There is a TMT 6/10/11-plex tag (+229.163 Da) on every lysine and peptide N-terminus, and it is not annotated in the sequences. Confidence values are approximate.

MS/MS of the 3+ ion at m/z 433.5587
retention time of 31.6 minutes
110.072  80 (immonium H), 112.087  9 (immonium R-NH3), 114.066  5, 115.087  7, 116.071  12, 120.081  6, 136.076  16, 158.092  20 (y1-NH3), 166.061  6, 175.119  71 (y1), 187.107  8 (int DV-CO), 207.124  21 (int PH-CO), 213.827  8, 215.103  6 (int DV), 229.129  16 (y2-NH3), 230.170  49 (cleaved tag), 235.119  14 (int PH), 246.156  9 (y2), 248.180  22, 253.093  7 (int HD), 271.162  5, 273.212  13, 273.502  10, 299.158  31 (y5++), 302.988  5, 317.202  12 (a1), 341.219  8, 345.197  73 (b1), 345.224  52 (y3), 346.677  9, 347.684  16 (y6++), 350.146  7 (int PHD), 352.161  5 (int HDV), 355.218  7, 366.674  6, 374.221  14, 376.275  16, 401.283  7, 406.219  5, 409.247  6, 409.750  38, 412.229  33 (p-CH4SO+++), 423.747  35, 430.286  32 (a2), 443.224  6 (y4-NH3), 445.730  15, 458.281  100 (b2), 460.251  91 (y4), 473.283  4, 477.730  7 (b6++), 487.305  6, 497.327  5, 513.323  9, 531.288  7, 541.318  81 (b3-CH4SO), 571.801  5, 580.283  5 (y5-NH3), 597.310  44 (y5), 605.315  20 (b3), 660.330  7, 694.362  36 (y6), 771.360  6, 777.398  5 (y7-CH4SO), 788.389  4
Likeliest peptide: DLM(+15.99)PHDVAR
How sure: secure, 99%
Calculated mass: 1297.6652 Da; Precursor error: -8.4 ppm; Explained intensity: 74%; Backbone bonds with an ion: 8 of 8; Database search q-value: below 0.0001; Observed mass: 1297.654 Da; Residues whose order the peaks leave open: none

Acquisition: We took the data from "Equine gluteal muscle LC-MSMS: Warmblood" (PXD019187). Taxon: Equus caballus. Conditions of this sample: strain: Warmblood; material: gluteus medius muscle; mixed groups: myofibrillar myopathy and control horses in one TMT10 set; extract: RIPA buffer protein extract, tryptic peptides. Protease used: trypsin. MS instrument: Q Exactive HF.